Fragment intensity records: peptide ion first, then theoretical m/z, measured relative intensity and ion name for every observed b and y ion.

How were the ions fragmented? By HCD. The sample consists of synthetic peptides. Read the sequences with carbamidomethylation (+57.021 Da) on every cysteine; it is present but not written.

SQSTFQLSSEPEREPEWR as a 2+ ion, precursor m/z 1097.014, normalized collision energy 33
	175.119|30.0 "y1"
	216.098|12.0 "b2"
	361.198|100.0 "y2"
	587.294|73.0 "y4"
	679.305|4.0 "b6"
	716.336|19.0 "y5"
	792.389|5.0 "b7"
	872.437|14.0 "y6"
	895.429|12.0 "y14(2+)"
	989.469|7.0 "y16(2+)"
	1098.533|27.0 "y8"
	1314.607|4.0 "y10"
	1606.734|17.0 "b14"
	1832.830|12.0 "b16"

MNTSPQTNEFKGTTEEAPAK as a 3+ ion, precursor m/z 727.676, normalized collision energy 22
	246.091|25.0 "b2"
	315.203|2.0 "y3"
	347.138|13.0 "b3"
	386.240|2.0 "y4"
	434.170|11.0 "b4"
	516.272|2.0 "y10(2+)"
	589.806|3.0 "y11(2+)"
	668.304|1.0 "b12(2+)"
	711.349|2.0 "y13(2+)"
	718.827|5.0 "b13(2+)"
	745.373|2.0 "y7"
	761.873|4.0 "y14(2+)"
	825.902|2.0 "y15(2+)"
	874.429|100.0 "y16(2+)"
	903.442|3.0 "y9"
	917.945|42.0 "y17(2+)"
	968.468|68.0 "y18(2+)"
	1025.490|24.0 "y19(2+)"

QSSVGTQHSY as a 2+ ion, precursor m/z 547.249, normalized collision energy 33
	182.081|16.0 "y1"
	216.098|19.0 "b2"
	269.113|13.0 "y2"
	303.130|7.0 "b3"
	406.172|57.0 "y3"
	456.712|8.0 "b9(2+)"
	534.231|8.0 "y4"
	635.278|15.0 "y5"
	692.300|100.0 "y6"
	791.368|15.0 "y7"
	878.400|25.0 "y8"
	965.432|11.0 "y9"

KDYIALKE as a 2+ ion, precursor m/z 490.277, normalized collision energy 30
	148.060|48.3 "y1"
	244.129|31.0 "b2"
	276.155|100.0 "y2"
	389.239|27.6 "y3"
	407.193|17.2 "b3"
	460.277|41.4 "y4"
	520.277|27.6 "b4"
	573.361|13.8 "y5"
	591.314|51.7 "b5"
	704.398|96.5 "b6"
	736.424|31.0 "y6"
	832.493|10.3 "b7"
	851.451|55.2 "y7"

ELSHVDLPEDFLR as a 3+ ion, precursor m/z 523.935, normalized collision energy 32
	175.119|13.0 "y1"
	243.134|1.0 "b2"
	288.203|9.0 "y2"
	388.701|75.0 "y6(2+)"
	435.271|37.0 "y3"
	467.225|5.0 "b4"
	550.298|68.0 "y4"
	552.290|5.0 "y9(2+)"
	566.293|6.0 "b5"
	620.820|1.0 "y10(2+)"
	679.341|74.0 "y5"
	681.320|35.0 "b6"
	776.394|100.0 "y6"
	794.404|28.0 "b7"
	889.478|3.0 "y7"
	1004.505|3.0 "y8"
	1103.573|2.0 "y9"

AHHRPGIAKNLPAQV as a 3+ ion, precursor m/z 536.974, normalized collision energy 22
	209.103|50.0 "b2"
	682.389|16.7 "b13(2+)"
	700.910|100.0 "y13(2+)"
	746.418|16.7 "b14(2+)"